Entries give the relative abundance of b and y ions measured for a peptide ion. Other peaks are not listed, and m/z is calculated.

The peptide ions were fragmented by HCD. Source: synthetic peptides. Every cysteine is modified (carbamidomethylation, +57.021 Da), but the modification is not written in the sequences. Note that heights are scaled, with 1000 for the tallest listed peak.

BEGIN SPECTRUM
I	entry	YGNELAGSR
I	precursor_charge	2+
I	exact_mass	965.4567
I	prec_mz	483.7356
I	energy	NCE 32
175.119 (90) = y1+;
221.092 (280) = b2+;
262.151 (40) = y2+;
319.172 (390) = y3+;
335.135 (180) = b3+;
390.210 (1000) = y4+;
464.178 (90) = b4+;
503.294 (750) = y5+;
577.262 (10) = b5+;
632.336 (310) = y6+;
746.379 (360) = y7+;
803.401 (700) = y8+
END SPECTRUM

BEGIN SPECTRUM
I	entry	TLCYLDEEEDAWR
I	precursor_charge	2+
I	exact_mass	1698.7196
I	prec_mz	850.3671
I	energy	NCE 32
175.119 (160) = y1+;
215.139 (290) = b2+;
361.198 (100) = y2+;
375.170 (300) = b3+;
432.235 (380) = y3+;
538.233 (50) = b4+;
547.262 (150) = y4+;
676.305 (210) = y5+;
743.301 (30) = y11++;
805.348 (260) = y6+;
934.390 (480) = y7+;
1049.417 (1000) = y8+;
1162.501 (920) = y9+;
1325.564 (700) = y10+;
1485.595 (450) = y11+
END SPECTRUM

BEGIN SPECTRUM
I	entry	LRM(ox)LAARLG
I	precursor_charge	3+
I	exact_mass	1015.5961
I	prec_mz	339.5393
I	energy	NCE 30
189.123 (50) = y2+;
209.118 (310) = b3++;
270.192 (340) = b2+;
345.224 (100) = y3+;
416.262 (1000) = y4+;
452.263 (120) = y8++;
487.299 (590) = y5+;
530.312 (160) = b4+;
600.383 (40) = y6+
END SPECTRUM

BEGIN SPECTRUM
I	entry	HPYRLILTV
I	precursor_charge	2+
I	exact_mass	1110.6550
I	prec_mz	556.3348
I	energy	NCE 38
110.071 (1000) = immonium H;
118.086 (30) = y1+;
219.134 (100) = y2+;
235.119 (120) = b2+;
277.645 (30) = b4++;
334.187 (30) = b5++;
390.729 (50) = b6++;
447.271 (30) = b7++;
497.795 (50) = b8++;
554.283 (10) = b4+;
667.367 (30) = b5+;
714.487 (20) = y6+;
780.452 (50) = b6+;
877.551 (70) = y7+;
893.536 (30) = b7+;
974.603 (550) = y8+
END SPECTRUM

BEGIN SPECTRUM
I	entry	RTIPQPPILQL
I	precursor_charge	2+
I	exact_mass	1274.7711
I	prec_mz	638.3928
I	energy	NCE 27
132.102 (30) = y1+;
260.160 (200) = y2+;
298.679 (40) = b5++;
347.206 (210) = b6++;
371.240 (240) = b3+;
373.245 (100) = y3+;
395.732 (180) = b7++;
452.274 (160) = b8++;
468.293 (20) = b4+;
508.816 (130) = b9++;
572.846 (130) = b10++;
583.381 (30) = y5+;
596.352 (1000) = b5+;
680.434 (490) = y6+;
693.404 (60) = b6+;
903.541 (740) = b8+;
905.545 (90) = y8+;
1016.625 (710) = b9+;
1144.684 (80) = b10+
END SPECTRUM

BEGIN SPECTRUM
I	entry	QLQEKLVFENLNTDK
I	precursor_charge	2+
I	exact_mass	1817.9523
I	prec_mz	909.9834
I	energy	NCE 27
147.113 (111) = y1+;
242.150 (111) = b2+;
262.140 (111) = y2+;
363.187 (222) = y3+;
370.208 (111) = b3+;
477.230 (222) = y4+;
499.251 (222) = b4+;
627.346 (111) = b5+;
704.357 (333) = y6+;
740.430 (333) = b6+;
789.412 (333) = y13++;
833.400 (333) = y7+;
839.499 (333) = b7+;
845.954 (111) = y14++;
980.468 (1000) = y8+;
1079.537 (778) = y9+;
1192.621 (667) = y10+;
1320.716 (222) = y11+;
1449.758 (111) = y12+
END SPECTRUM

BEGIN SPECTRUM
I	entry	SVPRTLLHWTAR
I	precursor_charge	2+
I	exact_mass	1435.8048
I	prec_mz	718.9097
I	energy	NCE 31
175.119 (1000) = y1+;
187.108 (188) = b2+;
246.156 (106) = y2+;
347.204 (94) = y3+;
440.262 (177) = b4+;
452.772 (329) = b8++;
533.283 (153) = y4+;
541.309 (59) = b5+;
545.811 (106) = b9++;
596.335 (341) = b10++;
625.859 (612) = y10++;
631.854 (59) = b11++;
670.342 (259) = y5+;
767.477 (212) = b7+;
783.426 (118) = y6+;
896.510 (141) = y7+;
904.536 (365) = b8+;
997.558 (318) = y8+;
1090.616 (59) = b9+;
1191.663 (106) = b10+;
1262.700 (212) = b11+
END SPECTRUM